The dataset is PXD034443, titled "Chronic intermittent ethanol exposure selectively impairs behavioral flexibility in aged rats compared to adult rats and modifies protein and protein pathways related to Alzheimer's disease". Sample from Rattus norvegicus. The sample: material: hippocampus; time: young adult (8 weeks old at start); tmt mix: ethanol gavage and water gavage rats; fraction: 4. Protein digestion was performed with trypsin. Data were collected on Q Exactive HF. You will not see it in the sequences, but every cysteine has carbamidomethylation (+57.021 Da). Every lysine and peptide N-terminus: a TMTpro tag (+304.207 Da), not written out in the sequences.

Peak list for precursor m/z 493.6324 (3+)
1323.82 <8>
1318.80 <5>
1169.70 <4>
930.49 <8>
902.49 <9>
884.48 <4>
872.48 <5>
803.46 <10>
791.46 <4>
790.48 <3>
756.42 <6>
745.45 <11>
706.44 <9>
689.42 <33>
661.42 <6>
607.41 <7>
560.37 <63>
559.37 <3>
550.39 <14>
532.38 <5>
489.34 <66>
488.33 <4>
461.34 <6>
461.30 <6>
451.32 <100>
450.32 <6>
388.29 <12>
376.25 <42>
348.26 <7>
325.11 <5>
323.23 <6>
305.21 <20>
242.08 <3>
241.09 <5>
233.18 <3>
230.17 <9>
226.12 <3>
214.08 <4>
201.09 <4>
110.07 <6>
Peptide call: ALAENS(-h2o)GVK
Probability correct: 90%
Other candidates: none found
Modifications: dehydration on S6; Elemental formula: C53[13C]14H113N13[15N]4O19; Theoretical neutral mass: 1477.8750 Da; Error: +0.3 ppm; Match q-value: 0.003; Protein match: T-complex protein 1 subunit theta (Cct8, D4ACB8); Protein positions: 451-459; Protein's organism: Rattus norvegicus; Residues the ladder does not order: none
Ions assigned:
201.09 → int(AE)
226.12 → int(S(-h2o)GV)
241.09 → int(NS(-h2o)G)
305.21 → tag ion
348.26 → a1
376.25 → b1
451.32 → y1
461.34 → a2
489.34 → b2
532.38 → a3
550.39 → y2
560.37 → b3
607.41 → y3
661.42 → a4
689.42 → b4
790.48 → y5
803.46 → b5
872.48 → b6
902.49 → y6-17